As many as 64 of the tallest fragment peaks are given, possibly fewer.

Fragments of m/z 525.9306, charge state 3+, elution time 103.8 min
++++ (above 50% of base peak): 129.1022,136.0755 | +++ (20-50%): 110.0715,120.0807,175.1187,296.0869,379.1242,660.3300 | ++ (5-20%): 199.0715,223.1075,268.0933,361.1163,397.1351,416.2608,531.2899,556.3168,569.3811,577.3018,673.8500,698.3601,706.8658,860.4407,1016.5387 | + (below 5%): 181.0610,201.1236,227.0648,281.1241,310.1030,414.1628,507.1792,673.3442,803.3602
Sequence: YSTAHGVSIEDLQR [near certain]
Precursor error: +0.7 ppm
Backbone bonds with an ion: 9 of 13
From protein: Restriction endonuclease type IV Mrr domain-containing protein (PP_1921, Q88LL0)
Position in protein: 360-373
Taxon: Pseudomonas putida
Order not shown by the fragments: S2-A4, G6-V7, L12-Q13
Interpreted peaks: imm(Y) at 136.0755; y5 at 660.3300; imm(H) at 110.0715; y1 at 175.1187; y4 at 531.2899; y9 at 1016.5387; y13 2+ at 706.8658; y3 at 416.2608; y10 2+ at 577.3018; a2 at 223.1075; y7 at 860.4407; SI internal at 201.1236; b8 at 803.3602

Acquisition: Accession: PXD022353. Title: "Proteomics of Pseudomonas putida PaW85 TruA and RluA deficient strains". Biological source: Pseudomonas putida KT2440. Conditions of this sample: strain: PaW85 (KT2440 isogenic); material: whole cells; genotype: truA deletion; medium: M9 glucose + casamino acids; time: mid-log phase. Digestion enzyme: trypsin. Spectra from LTQ Orbitrap XL.